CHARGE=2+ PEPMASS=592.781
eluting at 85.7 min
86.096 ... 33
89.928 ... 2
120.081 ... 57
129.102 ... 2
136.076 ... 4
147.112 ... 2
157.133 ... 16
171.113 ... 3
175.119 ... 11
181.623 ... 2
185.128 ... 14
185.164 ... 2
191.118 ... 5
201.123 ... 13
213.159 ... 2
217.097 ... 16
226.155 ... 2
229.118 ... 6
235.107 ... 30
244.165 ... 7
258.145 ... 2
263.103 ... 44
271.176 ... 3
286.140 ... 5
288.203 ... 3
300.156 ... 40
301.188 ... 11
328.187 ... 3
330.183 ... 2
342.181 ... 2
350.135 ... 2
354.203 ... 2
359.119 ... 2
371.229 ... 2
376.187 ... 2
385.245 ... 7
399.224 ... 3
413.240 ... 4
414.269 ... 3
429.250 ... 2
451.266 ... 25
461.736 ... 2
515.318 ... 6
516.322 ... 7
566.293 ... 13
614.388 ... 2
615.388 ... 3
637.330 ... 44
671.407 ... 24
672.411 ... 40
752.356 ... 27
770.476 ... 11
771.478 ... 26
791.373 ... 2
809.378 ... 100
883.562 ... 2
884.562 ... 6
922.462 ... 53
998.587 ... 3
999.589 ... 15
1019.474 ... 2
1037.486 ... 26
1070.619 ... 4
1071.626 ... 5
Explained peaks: 809.378: y7, 120.081: immonium F, 922.462: y8, 263.103: b2, 637.330: y5, 86.096: immonium L/I, 235.107: a2, 752.356: y6, 1037.486: y9, 451.266: y3, 566.293: y4, 201.123: internal DL-CO, 175.119: y1, 229.118: internal DL, 286.140: internal DLG, 136.076: immonium Y, 288.203: y2, 171.113: internal LG, 271.176: y2-NH3, 791.373: y7-H2O, 1019.474: y9-H2O, 376.187: b3, 350.135: internal ADY, 359.119: internal GDAD, 461.736: y8++
Potential peptides:
1. FDLGDADYLR [almost certain, 99%]
PTMs: none | Calculated mass: 1183.5510 Da | Backbone bonds with an ion: 9 of 9 | Observed mass: 1183.547 Da | Residues the ladder does not order: none
Probable co-eluting peptide: LADLVGVTLGPK, 2+, precursor 591.86. Ions: 147.112: y1, 185.128: b2, 244.165: y2, 300.156: b3, 301.188: y3, 413.240: b4, 414.269: y4, 515.318: y5, 614.388: y6, 671.407: y7, 770.476: y8, 883.562: y9, 998.587: y10

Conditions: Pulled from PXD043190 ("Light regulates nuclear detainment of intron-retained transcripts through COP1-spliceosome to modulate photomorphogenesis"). Sample: Arabidopsis thaliana. Recorded for this sample: genotype: DCS1 overexpression (YFP tag); treatment: immunoprecipitation bait DCS1 (YFP tag). enzyme=trypsin. Measured on Orbitrap Fusion (HCD).